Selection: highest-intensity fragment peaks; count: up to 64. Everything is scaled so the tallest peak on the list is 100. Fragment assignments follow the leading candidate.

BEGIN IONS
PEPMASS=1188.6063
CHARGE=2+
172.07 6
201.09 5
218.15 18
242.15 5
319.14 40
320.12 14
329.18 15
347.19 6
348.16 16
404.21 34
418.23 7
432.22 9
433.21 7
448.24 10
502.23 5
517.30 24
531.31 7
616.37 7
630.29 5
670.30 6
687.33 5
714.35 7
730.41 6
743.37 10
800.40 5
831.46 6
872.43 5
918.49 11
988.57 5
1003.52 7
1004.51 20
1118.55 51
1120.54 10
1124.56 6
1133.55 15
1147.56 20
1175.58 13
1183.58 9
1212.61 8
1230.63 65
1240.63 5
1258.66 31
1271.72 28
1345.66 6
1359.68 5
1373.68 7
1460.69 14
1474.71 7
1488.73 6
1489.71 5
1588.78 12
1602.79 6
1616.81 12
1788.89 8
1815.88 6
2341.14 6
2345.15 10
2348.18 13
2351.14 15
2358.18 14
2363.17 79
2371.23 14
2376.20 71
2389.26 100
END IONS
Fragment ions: no assignments
Leading candidate: no reliable match

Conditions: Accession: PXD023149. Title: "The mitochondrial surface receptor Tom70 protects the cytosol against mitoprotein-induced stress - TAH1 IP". The specimen is from Saccharomyces cerevisiae. Enzyme used for proteolysis: trypsin. What were the spectra measured on? Q Exactive HF. Charge deconvolution was applied to those fragments whose charge was readable.